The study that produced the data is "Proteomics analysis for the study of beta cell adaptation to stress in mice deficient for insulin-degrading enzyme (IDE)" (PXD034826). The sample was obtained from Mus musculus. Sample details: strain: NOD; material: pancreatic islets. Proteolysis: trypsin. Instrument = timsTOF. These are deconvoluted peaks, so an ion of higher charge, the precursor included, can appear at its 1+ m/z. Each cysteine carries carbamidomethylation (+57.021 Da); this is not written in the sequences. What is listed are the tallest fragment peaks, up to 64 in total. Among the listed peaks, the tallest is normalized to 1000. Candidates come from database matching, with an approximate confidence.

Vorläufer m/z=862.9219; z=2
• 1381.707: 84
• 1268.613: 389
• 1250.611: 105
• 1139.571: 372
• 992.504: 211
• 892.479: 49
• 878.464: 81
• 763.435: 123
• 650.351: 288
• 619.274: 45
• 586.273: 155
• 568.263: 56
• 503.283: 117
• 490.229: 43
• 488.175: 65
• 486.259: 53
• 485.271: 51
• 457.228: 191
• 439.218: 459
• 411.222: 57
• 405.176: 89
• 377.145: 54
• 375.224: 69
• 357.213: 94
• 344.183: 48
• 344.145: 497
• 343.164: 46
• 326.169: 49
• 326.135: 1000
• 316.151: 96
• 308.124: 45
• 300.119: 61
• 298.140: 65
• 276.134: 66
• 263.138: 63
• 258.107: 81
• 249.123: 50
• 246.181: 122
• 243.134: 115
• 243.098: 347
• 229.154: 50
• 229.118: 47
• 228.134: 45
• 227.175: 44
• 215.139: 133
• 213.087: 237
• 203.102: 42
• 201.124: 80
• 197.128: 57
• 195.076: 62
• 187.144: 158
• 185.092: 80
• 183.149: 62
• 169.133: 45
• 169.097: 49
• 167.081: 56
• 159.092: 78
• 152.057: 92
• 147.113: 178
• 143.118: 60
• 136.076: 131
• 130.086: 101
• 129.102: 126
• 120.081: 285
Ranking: {"(ac)-AETLEFNDIFQEVK": "99%"}
Modifications: acetylation on the N-terminus | Formula: C78H117N17O27 | Error: -0.7 ppm | Intensity explained: 81% | From protein: FACT complex subunit SSRP1 (Ssrp1, Q08943) | Location: 2-15
Peak annotations: y1 (147.113), y2 (246.181), y3 (375.224), y4 (503.283), y5 (650.351), y6 (763.435), y7 (878.464), y8 (992.504), y9 (1139.571), y10 (1268.613), y11 (1381.707), b2 (243.098), b3 (344.145), b4 (457.228), b5 (586.273), y1-H2O (129.102), y1-NH3 (130.086), y2-NH3 (229.154), y3-H2O (357.213), y4-H2O (485.271), y4-NH3 (486.259), y10-H2O (1250.611), b3-H2O (326.135), b4-H2O (439.218), b5-H2O (568.263), a3 (316.151), int(TL-CO) (187.144), int(TL-H2O) (197.128), int(DI-CO) (201.124), int(TL) (215.139), int(DI) (229.118), int(LE) (243.134), int(QE) (258.107), int(FQ) (276.134), int(ETL-H2O) (326.169), int(NDI) (343.164), int(ETL) (344.183), int(FND) (377.145), int(FQE) (405.176), int(FNDI) (490.229), imm F (120.081)